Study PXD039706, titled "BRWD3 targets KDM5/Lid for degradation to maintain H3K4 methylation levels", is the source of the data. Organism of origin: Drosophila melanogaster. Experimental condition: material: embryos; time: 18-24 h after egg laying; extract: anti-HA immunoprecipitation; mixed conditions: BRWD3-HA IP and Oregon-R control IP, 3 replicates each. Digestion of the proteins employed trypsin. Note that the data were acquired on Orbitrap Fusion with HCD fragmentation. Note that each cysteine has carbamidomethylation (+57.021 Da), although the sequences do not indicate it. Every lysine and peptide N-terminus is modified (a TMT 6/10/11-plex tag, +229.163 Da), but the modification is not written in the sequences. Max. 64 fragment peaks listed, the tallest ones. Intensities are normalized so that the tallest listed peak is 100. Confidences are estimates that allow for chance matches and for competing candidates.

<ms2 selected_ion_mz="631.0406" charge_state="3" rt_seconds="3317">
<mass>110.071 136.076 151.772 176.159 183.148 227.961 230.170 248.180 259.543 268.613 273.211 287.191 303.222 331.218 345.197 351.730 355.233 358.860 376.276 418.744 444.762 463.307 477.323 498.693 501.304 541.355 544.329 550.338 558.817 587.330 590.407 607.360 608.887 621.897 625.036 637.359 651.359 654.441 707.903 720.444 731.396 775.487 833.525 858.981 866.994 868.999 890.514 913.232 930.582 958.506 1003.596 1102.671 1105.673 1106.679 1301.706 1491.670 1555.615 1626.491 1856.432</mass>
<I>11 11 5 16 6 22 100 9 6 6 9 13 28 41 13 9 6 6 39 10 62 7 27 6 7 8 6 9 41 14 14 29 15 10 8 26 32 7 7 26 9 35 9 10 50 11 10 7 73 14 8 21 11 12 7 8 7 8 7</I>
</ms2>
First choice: DKADLDGQLTK
Reliability: 99%
Modified residues: only the fixed ones | Formula: C74[13C]12H146N17[15N]3O26 | Error: -1.6 ppm | Bond coverage: 9 of 10 | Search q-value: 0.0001 | Source protein: Thioredoxin-2 (Trx2, Q9V429)
Peaks accounted for: 376.276 = y1 +K, 477.323 = y2 +T, 590.407 = y3 +L, 775.487 = y5 +GQ, 890.514 = y6 +D, 1003.596 = y7 +L, 345.197 = b1 +D, 351.730 = b2++ +K, 444.762 = b4++ +AD, 501.304 = b5++ +L, 558.817 = b6++ +D, 587.330 = b7++ +G, 1301.706 = b8 +Q, 651.359 = b8++, 707.903 = b9++ +L, 287.191 = y3-NH3++, 625.036 = p-H2O+++, 544.329 = int(KAD), 230.170 = tag ion